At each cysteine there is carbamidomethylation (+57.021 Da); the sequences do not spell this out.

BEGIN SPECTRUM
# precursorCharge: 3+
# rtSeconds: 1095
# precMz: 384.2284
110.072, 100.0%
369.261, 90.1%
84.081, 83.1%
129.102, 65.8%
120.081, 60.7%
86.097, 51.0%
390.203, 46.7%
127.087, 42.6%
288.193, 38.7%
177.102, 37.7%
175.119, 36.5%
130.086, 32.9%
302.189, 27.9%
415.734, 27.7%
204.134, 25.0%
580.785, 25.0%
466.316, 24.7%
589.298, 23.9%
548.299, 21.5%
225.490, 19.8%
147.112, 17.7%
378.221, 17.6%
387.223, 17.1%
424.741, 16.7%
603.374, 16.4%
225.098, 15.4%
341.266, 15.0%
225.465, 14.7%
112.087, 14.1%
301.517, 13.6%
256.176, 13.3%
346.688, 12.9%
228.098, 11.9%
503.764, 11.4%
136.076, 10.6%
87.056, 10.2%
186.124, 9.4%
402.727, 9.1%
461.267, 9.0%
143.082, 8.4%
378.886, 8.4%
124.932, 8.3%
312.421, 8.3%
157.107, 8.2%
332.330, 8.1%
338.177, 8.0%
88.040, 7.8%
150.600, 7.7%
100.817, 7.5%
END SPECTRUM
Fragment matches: Imm-K-NH3 at 84.081, Imm-L/I at 86.097, Imm-H at 110.072, Imm-R-NH3 at 112.087, b2-NH3++ at 120.081, y1-H2O+ at 129.102, y1-NH3+ at 130.086, y1+ at 147.112, y2-H2O+ at 186.124, y2+ at 204.134, internal-HS at 225.098, b2+ at 256.176, b5++ at 302.189, a3+ at 341.266, b3+ at 369.261, precursor-H2O+++ at 378.221, b7-H2O++ at 387.223, b8-H2O++ at 415.734, b8++ at 424.741, y5+ at 461.267, b4+ at 466.316, y6+ at 548.299, b5+ at 603.374
Proposed sequence: RVLPHSTGVGK [secure, 99%]
Monoisotopic mass: 1149.6618 Da
Mass error: +1.3 ppm
Share of listed intensity explained: 63%
Source protein: IclR family transcriptional regulator (OGH68_30625, A0ABY6IHK0)
Residues: 144-154
Species: Streptomyces peucetius
Precursor neutral mass: 1149.663 Da

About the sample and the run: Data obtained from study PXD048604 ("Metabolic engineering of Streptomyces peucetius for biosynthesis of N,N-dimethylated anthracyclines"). The sample analysed here came from Streptomyces peucetius subsp. caesius. Proteins were cut into peptides with trypsin. Instrument used: Q Exactive HF. Fragmentation used: HCD.